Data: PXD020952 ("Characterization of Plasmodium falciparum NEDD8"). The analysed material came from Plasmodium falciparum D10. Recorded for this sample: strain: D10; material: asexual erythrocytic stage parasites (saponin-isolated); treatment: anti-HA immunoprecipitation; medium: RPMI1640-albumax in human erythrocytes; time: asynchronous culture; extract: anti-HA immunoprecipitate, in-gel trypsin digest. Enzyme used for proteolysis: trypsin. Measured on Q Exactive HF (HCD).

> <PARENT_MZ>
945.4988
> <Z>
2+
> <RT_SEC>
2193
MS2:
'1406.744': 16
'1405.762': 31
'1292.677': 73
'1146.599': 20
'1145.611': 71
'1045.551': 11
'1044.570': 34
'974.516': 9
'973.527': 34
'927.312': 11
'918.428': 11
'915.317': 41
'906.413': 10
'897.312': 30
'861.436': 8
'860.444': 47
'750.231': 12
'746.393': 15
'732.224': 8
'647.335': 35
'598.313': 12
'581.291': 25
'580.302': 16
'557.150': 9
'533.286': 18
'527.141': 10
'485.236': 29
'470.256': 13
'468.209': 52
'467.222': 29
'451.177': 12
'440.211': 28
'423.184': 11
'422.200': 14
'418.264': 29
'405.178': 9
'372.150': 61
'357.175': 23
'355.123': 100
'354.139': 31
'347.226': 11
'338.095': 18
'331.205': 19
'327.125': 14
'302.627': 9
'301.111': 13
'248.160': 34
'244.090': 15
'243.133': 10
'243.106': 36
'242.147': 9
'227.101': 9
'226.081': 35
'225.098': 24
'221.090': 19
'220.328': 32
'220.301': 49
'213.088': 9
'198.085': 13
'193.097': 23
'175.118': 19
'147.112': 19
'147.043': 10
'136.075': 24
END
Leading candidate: QNELLFTAINVNDAVTK
Estimated probability: 99%
Modified residues: none
Elemental formula: C83H136N22O28
Calculated monoisotopic mass: 1888.9894 Da
Share of listed intensity explained: 64%
From protein: Adenosylhomocysteinase (PFE1050w, P50250)
Protein's organism: Plasmodium falciparum
Precursor neutral mass: 1888.983 Da
Order not fixed by the main ion series: Q1-N2
Labelled peaks:
mz,ion
147.112,y1
225.098,b2-H2O
226.081,b2-NH3
243.106,b2
243.133,int. EL
244.090,int. NE
248.160,y2
301.111,int. NDA
347.226,y3
354.139,b3-H2O
355.123,b3-NH3
357.175,int. NEL
372.150,b3
418.264,y4
467.222,b4-H2O
468.209,b4-NH3
470.256,int. NELL
485.236,b4
533.286,y5
580.302,b5-H2O
581.291,b5-NH3
598.313,b5
647.335,y6
746.393,y7
860.444,y8
973.527,y9
1044.570,y10
1145.611,y11
1292.677,y12
1405.762,y13